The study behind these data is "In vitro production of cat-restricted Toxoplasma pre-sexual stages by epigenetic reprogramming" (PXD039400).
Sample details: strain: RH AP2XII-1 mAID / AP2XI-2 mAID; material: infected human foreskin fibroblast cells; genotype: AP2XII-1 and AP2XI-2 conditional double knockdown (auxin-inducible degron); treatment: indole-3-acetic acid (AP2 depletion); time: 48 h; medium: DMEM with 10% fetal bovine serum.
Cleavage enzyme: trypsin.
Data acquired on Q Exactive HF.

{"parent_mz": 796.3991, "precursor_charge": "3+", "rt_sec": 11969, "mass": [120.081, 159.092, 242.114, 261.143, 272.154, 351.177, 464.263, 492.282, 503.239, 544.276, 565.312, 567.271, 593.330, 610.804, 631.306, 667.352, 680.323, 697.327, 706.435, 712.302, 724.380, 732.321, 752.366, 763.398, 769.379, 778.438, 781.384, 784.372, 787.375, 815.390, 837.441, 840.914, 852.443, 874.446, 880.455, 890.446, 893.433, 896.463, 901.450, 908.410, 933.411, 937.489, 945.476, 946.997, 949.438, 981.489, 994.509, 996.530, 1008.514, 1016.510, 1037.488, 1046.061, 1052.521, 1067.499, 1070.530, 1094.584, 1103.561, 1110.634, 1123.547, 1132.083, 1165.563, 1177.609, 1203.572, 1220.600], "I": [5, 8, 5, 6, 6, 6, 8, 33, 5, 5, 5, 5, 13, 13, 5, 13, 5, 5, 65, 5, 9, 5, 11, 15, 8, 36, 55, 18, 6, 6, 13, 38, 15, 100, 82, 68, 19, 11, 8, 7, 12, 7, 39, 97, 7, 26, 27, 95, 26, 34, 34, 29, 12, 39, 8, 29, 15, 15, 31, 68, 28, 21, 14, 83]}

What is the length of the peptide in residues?
21 amino acid residues.

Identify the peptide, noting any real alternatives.
NVHLTTDVWTPDNGMLTPTFK
Chance of being right: 99%
Also possible: none

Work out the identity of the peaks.
1220.60 = y11, 880.46 = b8, 781.38 = b7, 492.28 = y4, 1123.55 = y10, 1008.51 = y9, 1203.57 = y11-NH3, 610.80 = y11++, 593.33 = y5, 464.26 = b4, 159.09 = Imm-W, 351.18 = b3, 120.08 = Imm-F, 565.31 = b5